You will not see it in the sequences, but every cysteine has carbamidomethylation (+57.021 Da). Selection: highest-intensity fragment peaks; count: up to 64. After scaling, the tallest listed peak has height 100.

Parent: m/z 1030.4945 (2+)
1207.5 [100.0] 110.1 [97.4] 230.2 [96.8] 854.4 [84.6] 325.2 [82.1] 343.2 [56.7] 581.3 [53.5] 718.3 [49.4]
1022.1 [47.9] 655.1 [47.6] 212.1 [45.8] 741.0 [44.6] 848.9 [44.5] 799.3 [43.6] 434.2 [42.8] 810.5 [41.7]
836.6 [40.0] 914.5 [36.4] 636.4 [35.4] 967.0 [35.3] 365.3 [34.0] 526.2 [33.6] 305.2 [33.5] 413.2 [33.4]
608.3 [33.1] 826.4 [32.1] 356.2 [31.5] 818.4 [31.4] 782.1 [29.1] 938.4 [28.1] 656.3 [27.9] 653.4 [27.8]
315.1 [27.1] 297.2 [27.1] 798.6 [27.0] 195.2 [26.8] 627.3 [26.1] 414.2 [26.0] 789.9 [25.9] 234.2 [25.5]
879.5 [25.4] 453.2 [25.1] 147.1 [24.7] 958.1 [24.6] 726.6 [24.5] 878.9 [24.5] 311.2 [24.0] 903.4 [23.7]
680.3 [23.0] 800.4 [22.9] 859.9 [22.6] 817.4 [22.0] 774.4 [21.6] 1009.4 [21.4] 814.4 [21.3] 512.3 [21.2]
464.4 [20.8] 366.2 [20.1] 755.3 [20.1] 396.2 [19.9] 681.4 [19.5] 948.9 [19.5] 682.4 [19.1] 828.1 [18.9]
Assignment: TTGEHEVDFQVHSEVFAK
Conf.: medium
Could also be: TTGEHEVNFQVHSEVFAK isolated at M+1 [very low]
Precursor neutral mass: 2058.974 Da
Identified fragments (best match):
ion	m/z
immonium H	110.1
y1+	147.1
y3+	365.3
y4+	464.4
b5+	526.2
a6+	627.3
b6+	655.1
y6+	680.3
y7+	817.4
y14++	836.6

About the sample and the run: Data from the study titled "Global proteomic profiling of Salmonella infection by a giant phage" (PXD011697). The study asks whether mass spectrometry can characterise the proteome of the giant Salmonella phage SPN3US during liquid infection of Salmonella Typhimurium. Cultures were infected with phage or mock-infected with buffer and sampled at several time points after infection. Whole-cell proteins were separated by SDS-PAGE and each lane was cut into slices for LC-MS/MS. The sample: organism: Salmonella enterica serovar Typhimurium; material: cells; medium: M9CA medium with glucose. enzyme=trypsin. What were the spectra measured on? Orbitrap Fusion Lumos. Fragment m/z values are accurate only to about 0.5.